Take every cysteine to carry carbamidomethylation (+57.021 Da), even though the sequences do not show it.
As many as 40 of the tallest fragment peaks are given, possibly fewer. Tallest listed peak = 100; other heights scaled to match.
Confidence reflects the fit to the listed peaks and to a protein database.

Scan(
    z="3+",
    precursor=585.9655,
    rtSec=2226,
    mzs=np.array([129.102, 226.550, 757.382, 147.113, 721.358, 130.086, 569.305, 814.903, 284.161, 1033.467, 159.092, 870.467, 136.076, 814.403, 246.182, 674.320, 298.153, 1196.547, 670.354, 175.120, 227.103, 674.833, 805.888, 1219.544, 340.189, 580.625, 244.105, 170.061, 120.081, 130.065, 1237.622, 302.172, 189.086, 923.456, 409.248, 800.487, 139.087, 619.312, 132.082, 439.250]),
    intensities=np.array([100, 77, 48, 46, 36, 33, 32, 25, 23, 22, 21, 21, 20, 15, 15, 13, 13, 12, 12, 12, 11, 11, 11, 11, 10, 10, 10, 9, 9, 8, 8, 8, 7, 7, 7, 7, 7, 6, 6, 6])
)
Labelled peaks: {"147.113": "y1", "246.182": "y2", "409.248": "y3", "923.456": "y7", "1237.622": "y10", "619.312": "y10++", "721.358": "y12++", "814.403": "y13++", "674.320": "b11++", "129.102": "y1-H2O", "130.086": "y1-NH3", "805.888": "y13-NH3++", "298.153": "b2-NH3", "120.081": "Imm-F", "136.076": "Imm-Y", "159.092": "Imm-W", "814.903": "y13++ isotope"}
Proposed peptide: KWGFTNVNREDYVK (near certain, 99%)
Modifications: none | Mass error: +0.4 ppm | Matched intensity: 50% | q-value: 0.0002 | Neutral mass: 1754.875 Da
Apparently also in the isolation window: STLLSTPPEAR (2+), giving y1 175.120, b2 189.086, b3 302.172, y5 569.305, y6 670.354, y7 757.382, y8 870.467

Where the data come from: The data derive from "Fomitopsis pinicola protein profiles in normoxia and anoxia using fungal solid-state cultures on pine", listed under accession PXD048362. The sample is from Fomitopsis pinicola. The digestion used trypsin. Acquisition instrument: Orbitrap Exploris 480.